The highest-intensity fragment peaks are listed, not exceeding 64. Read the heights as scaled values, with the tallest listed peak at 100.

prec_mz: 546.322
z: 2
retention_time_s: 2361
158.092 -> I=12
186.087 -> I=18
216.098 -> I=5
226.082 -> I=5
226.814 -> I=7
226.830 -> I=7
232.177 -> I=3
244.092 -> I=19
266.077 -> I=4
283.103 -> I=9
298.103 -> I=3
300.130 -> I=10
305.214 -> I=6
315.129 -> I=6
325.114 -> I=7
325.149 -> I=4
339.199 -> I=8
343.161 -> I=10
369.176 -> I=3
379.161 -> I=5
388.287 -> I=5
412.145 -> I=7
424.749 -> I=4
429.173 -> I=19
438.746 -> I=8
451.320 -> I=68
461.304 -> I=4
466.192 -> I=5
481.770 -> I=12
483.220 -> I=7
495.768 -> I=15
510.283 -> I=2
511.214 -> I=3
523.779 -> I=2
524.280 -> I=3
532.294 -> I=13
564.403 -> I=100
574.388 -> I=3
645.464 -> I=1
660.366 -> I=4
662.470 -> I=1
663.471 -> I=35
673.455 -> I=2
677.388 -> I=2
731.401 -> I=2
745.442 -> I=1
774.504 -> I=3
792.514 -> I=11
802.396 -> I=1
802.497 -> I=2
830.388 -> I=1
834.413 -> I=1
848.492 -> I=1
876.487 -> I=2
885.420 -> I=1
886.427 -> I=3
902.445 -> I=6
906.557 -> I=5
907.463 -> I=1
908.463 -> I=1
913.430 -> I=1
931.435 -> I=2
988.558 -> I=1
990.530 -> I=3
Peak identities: y1 +K(+304.21) = 451.320, y2 +L = 564.403, y3 +V = 663.471, y4 +E = 792.514, y5 +N = 906.557, b2 +NA = 186.087, b3 +N = 300.130, b4 +E = 429.173, y3-H2O = 645.464, y4-H2O = 774.504, b3-NH3 = 283.103, b4-NH3 = 412.145, b5-NH3 = 511.214, a2 = 158.092, NE-CO internal = 216.098, NE-H2O internal = 226.082, NE internal = 244.092, ANE internal = 315.129, NEV-H2O internal = 325.149, NEV internal = 343.161, tag ion = 305.214
Likeliest peptide: NANEVLK(+304.21) (prob. 98%)
Mods: a TMTpro tag on K7
Elemental formula: C41[13C]7H83N11[15N]2O15
Share of listed intensity explained: 67%
Cleavages seen: 5 of 6
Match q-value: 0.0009
Organism: Bdellovibrio bacteriovorus
Order taken from the database: N1-A2

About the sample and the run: Digested with trypsin. Acquisition was done on Orbitrap Fusion Lumos.